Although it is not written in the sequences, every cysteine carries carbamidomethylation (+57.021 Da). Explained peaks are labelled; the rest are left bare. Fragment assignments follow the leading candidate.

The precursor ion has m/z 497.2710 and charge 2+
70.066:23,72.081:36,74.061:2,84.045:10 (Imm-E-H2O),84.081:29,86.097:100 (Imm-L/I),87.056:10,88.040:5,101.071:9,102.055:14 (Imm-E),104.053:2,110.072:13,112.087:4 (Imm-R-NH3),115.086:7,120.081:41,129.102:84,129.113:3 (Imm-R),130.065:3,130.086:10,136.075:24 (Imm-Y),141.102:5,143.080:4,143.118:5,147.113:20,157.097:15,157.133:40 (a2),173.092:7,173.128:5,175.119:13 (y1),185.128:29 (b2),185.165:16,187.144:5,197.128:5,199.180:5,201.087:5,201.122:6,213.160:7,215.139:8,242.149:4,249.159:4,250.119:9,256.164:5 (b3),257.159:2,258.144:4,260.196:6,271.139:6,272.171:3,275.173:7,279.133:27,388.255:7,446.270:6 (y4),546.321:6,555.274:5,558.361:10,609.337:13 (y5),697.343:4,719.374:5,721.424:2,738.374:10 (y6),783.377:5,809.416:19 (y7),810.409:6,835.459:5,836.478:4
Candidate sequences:
1. ALAEYALSR | high
Molecular formula: C44H72N12O14 | Error: -1.7 ppm | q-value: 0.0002 | Protein's organism: Nasonia vitripennis
Probably mixed in: GVNYGILQK/2 at m/z 496.28, with y1 147.11, b2 157.10, b3 271.14, y2 275.17, y3 388.26, y5 558.36, y6 721.42

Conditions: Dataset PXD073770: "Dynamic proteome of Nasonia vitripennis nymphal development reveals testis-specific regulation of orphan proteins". The sample analysed here came from Nasonia vitripennis. Enzymatic digestion was performed using trypsin. Instrument = Q Exactive HF.